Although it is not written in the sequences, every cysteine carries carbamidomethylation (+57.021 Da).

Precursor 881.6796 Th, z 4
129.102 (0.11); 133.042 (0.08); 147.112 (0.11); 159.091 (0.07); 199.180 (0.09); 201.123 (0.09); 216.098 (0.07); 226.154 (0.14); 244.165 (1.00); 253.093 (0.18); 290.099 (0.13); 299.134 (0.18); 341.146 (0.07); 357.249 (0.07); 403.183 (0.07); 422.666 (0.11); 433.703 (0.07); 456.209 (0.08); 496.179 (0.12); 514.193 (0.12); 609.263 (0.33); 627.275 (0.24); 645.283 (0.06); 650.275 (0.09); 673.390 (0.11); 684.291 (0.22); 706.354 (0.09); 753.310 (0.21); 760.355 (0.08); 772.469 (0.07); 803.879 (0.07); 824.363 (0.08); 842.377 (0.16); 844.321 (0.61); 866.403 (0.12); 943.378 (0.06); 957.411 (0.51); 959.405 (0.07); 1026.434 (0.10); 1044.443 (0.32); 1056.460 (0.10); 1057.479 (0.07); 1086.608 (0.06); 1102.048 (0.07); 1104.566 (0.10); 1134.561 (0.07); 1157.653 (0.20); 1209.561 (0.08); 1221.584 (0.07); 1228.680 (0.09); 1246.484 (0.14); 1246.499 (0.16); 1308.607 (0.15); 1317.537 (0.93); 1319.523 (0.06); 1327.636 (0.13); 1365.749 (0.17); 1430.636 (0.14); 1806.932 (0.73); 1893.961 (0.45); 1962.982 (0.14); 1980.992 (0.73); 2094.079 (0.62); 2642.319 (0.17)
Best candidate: DHSSSIGCLSSDAIISSPENTHAANSIVSQTIPK, 98%
Formula: C146H239N43O56S | Error: -0.1 ppm | Bonds covered: 21 of 33 | Observed mass: 3522.689 Da
Explained peaks: y1 at 147.112; y2 at 244.165; y3 at 357.249; y6 at 673.390; y10 at 1086.608; y11 at 1157.653; y12 at 1228.680; y13 at 1365.749; y17 at 1806.932; y18 at 1893.961; y19 at 1980.992; y20 at 2094.079; b2 at 253.093; b5 at 514.193; b6 at 627.275; b7 at 684.291; b8 at 844.321; b8^2+ at 422.666; b9 at 957.411; b10 at 1044.443; b12 at 1246.499; b13 at 1317.537; b14 at 1430.636; y1-H2O at 129.102; y2-H2O at 226.154; y19-H2O at 1962.982; b5-H2O at 496.179; b6-H2O at 609.263; b10-H2O at 1026.434; b13-H2O^2+ at 650.275; SI internal at 201.123; NT internal at 216.098; SSD internal at 290.099; PEN internal at 341.146; LSSD internal at 403.183; immonium C(cam) at 133.042

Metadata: Digestion enzyme: trypsin. Spectra were acquired on Orbitrap Fusion Lumos.